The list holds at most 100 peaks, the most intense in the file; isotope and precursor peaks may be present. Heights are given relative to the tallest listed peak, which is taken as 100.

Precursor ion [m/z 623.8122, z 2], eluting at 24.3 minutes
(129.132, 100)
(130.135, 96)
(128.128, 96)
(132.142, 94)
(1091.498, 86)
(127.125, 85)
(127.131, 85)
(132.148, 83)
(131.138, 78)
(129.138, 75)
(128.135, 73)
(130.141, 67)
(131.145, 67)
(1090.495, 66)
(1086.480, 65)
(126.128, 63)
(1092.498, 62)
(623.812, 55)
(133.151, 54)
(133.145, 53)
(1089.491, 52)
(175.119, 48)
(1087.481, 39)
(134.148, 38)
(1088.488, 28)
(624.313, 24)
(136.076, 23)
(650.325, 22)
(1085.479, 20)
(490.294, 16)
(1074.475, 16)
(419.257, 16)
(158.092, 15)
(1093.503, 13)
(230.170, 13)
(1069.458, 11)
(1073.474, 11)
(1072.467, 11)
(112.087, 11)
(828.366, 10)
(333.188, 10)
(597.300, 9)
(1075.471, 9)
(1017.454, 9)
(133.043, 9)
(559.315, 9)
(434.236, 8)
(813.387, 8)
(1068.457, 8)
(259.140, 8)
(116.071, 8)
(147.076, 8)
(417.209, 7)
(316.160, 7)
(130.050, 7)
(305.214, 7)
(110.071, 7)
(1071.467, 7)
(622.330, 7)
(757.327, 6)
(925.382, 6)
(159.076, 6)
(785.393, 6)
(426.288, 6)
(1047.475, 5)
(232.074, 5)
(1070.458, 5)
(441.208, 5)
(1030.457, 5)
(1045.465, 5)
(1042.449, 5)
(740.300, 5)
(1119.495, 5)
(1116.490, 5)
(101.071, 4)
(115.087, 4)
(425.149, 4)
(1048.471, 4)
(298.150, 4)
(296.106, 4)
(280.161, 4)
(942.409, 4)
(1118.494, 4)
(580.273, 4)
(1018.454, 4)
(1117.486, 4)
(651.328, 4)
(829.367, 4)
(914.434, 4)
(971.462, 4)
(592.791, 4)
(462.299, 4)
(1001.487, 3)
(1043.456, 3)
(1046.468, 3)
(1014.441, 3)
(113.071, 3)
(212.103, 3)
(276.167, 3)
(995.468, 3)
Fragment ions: 175.119 = y(1) | 276.167 = y(2) | 333.188 = y(3) | 434.236 = y(4) | 597.300 = y(5) | 757.327 = y(6) | 828.366 = y(7) | 419.257 = b(1) | 490.294 = b(2) | 650.325 = b(3) | 813.387 = b(4) | 914.434 = b(5) | 971.462 = b(6) | 158.092 = y(1)-NH3 | 259.140 = y(2)-NH3 | 316.160 = y(3)-NH3 | 417.209 = y(4)-NH3 | 580.273 = y(5)-NH3 | 740.300 = y(6)-NH3 | 462.299 = a(2) | 785.393 = a(4) | 623.812 = precursor++ | 425.149 = int(C[Carbamidomethyl]YT) | 112.087 = imm. R-NH3 | 133.043 = imm. C(cam) | 136.076 = imm. Y | 305.214 = intact tag | 126.128 = reporter | 127.125 = reporter | 127.131 = reporter | 128.128 = reporter | 128.135 = reporter | 129.132 = reporter | 129.138 = reporter | 130.135 = reporter | 130.141 = reporter | 131.138 = reporter | 131.145 = reporter | 132.142 = reporter | 132.148 = reporter | 133.145 = reporter | 133.151 = reporter | 134.148 = reporter | 624.313 = precursor++ isotope | 651.328 = b(3) isotope | 829.367 = y(7) isotope
Interpretation: [TMTpro]-NAC[Carbamidomethyl]YTGTR (very strong)
Modifications: a TMTpro tag on the N-terminus and carbamidomethylation on C3 | Chemical formula: C45[13C]7H84N14[15N]2O17S | Error: +0.1 ppm | Share of listed intensity explained: 69% | Backbone bonds with an ion: 7 of 7 | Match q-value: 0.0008 | Protein: Plexin-B2 (PLXNB2, O15031) | Position in protein: 328-335 | Taxon: Homo sapiens | Precursor neutral mass: 1245.610 Da | Stretches of unproven order: none

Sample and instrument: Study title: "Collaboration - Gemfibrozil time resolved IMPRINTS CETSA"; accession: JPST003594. The sample material stems from Homo sapiens. Sample details: strain: PC3; fraction: 5. Proteins were digested with trypsin. MS/MS on Q Exactive, fragmentation by HCD.